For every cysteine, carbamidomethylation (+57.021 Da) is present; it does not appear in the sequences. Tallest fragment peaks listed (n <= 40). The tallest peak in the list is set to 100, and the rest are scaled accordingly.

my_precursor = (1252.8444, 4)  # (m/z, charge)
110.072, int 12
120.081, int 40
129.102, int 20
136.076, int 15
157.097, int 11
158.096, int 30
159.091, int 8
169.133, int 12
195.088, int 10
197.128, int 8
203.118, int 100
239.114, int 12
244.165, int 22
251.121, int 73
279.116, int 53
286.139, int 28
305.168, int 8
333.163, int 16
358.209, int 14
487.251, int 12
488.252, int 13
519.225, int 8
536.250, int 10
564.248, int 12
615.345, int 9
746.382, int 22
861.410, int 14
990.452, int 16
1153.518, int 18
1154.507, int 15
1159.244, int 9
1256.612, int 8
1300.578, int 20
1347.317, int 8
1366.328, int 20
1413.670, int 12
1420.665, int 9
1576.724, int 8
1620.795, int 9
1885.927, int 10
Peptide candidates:
1. FMVGEVSYGSWYQHVQEWWELSRTHPVLYLFYEDMKENPK (prob. 90%)
Mods: none
Theoretical neutral mass: 5007.3465 Da
Precursor mass error: +0.4 ppm
Share of listed intensity explained: 65%
Bond coverage: 14 of 39
Protein's organism: Homo sapiens
Stretches of unproven order: F1-M2, V3-E5, V6-H25, P26-L28, P39-K40
Assigned peaks: 110.072 is H immonium | 120.081 is F immonium | 129.102 is y1-H2O+ | 136.076 is Y immonium | 157.097 is internal VG | 159.091 is W immonium | 169.133 is internal PV-CO | 197.128 is internal PV | 239.114 is internal TH | 244.165 is y2+ | 251.121 is a2+ | 279.116 is b2+ | 286.139 is internal VGE | 358.209 is y3+ | 487.251 is y4+ | 536.250 is a5+ | 564.248 is b5+ | 615.345 is y5+ | 746.382 is y6+ | 861.410 is y7+ | 990.452 is y8+ | 1153.518 is y9+ | 1300.578 is y10+ | 1413.670 is y11+ | 1576.724 is y12+ | 1885.927 is y15+

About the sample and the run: The sample under study is from Homo sapiens. Protease for the digest: trypsin. Which fragmentation method? HCD.